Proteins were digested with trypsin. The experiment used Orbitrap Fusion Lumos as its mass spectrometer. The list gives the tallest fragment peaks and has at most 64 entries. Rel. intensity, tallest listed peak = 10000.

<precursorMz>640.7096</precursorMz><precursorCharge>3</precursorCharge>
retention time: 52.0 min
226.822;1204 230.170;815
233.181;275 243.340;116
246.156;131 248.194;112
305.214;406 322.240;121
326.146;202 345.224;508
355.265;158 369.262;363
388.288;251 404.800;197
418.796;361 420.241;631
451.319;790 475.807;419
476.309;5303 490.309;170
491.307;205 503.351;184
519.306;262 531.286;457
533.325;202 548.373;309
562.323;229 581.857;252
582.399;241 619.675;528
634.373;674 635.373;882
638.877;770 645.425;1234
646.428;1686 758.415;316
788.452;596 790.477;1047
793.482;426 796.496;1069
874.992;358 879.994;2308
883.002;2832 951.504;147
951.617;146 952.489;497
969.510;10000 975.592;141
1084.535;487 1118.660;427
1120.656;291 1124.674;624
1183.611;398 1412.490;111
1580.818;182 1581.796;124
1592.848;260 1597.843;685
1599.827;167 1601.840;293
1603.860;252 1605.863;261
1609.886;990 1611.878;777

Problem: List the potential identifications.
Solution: {"(tmtpro)-K(tmtpro)VDPNNLGEVAR": "99%"}

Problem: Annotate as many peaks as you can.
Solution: 246.156 -> y2, 305.214 -> whole tag, 326.146 -> int. PNN, 345.224 -> y3, 369.262 -> b1(2+), 418.796 -> b2(2+), 476.309 -> b3(2+), 531.286 -> y5, 581.857 -> b5(2+), 638.877 -> b6(2+), 758.415 -> y7, 788.452 -> b9(2+), 951.504 -> y9-H2O, 951.617 -> b3, 952.489 -> y9-NH3, 969.510 -> y9, 1084.535 -> y10, 1183.611 -> y11

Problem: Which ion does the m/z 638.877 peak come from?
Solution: The identity of the m/z 638.877 peak is b6(2+): the first 6 residues (KVDPNN), charge 2+.

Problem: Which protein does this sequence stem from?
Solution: Uncharacterized protein (Bd3599, Q6MHF0), residues 122 to 133.

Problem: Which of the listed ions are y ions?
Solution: y2, y3, y5, y7, y9, y10 and y11.